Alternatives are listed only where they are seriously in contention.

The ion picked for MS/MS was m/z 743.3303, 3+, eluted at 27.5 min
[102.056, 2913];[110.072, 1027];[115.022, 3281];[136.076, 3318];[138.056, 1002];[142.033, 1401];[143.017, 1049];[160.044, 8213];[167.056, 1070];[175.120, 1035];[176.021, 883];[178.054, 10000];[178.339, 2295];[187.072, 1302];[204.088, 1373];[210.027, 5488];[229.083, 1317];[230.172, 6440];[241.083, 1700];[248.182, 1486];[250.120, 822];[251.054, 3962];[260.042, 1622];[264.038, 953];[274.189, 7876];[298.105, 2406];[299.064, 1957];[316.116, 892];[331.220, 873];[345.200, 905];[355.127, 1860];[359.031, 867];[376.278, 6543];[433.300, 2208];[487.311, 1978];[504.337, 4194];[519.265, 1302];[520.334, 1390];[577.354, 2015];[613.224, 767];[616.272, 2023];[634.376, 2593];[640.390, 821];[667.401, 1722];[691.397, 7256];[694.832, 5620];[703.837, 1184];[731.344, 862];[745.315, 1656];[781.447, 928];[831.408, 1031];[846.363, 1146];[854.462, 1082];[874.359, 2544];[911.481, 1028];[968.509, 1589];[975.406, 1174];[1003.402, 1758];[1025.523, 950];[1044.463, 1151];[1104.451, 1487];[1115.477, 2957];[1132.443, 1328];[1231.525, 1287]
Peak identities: 376.278 y1 +K[TMT6plex], 504.337 y2 +Q, 667.401 y3 +Y, 781.447 y4 +N, 616.272 b5, 745.315 b6 +E, 874.359 b7 +E, 1003.402 b8 +E, 1132.443 b9 +E, 487.311 y2-NH3, 846.363 a7, 975.406 a8, 1104.451 a9, 102.056 immonium E, 136.076 immonium Y, 230.172 tag ion
Candidate sequences:
1. SQREDEEEEEGENYQK[TMT6plex] - near certain
Molecular formula: C87[13C]4H139N24[15N]O40; Theoretical neutral mass: 2226.9716 Da; Error: -1.1 ppm; Backbone bonds with an ion: 9 of 15

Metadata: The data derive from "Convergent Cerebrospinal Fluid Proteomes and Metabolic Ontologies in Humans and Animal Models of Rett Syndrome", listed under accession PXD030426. Organisms in this study: Homo sapiens and Rattus norvegicus. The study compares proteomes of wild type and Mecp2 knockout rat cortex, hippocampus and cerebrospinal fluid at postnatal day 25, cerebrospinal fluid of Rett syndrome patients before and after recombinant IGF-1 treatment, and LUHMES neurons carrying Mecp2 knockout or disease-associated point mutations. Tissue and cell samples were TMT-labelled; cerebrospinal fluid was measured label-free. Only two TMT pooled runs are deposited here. Protease for the digest: trypsin. Spectra were recorded on Orbitrap Fusion Lumos using HCD fragmentation.